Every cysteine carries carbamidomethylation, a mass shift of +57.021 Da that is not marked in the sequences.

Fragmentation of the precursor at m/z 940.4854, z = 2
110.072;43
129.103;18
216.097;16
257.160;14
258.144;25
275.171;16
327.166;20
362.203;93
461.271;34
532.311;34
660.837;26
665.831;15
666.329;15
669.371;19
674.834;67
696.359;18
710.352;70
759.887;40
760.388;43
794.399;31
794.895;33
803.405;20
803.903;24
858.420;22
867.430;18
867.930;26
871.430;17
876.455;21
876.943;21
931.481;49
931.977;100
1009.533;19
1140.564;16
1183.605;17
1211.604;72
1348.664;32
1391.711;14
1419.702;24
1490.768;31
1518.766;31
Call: ESGVEVNRPTAAHAVSQK
ID confidence: 0.90
Modified residues: none
Elemental formula: C78H130N26O28
Monoisotopic mass: 1878.9548 Da
Mass error: +0.8 ppm
Explained intensity: 92%
Backbone bonds with an ion: 8 of 17
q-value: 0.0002
Measured neutral mass: 1878.956 Da
Residues whose order the peaks leave open: E1-R8, P9-A11
Labelled peaks:
imm. H: 110.07
y1-18: 129.10
internal SQ: 216.10
y2-18: 257.16
y2-17: 258.14
y2: 275.17
y3: 362.20
y4: 461.27
y5: 532.31
b13-18^2: 665.83
b13-17^2: 666.33
y6: 669.37
b13^2: 674.83
b14^2: 710.35
b15^2: 759.89
b15^2 13C: 760.39
b16-18^2: 794.40
b16-17^2: 794.90
b16^2: 803.41
b16^2 13C: 803.90
b17-18^2: 858.42
b17^2: 867.43
b17^2 13C: 867.93
b8: 871.43
precursor-18^2: 931.48
precursor-17^2: 931.98
y10: 1009.53
b11: 1140.56
a12: 1183.61
b12: 1211.60
b13: 1348.66
a14: 1391.71
b14: 1419.70
y14-17: 1490.77
b15: 1518.77

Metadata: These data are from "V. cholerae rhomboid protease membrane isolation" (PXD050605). The analysed material came from Vibrio cholerae O1 biovar El Tor str. N16961. Conditions of this sample: strain: N16961; material: membrane fraction; fraction: gel band 10. Digestion was done with trypsin. MS/MS acquired on Orbitrap Fusion Lumos.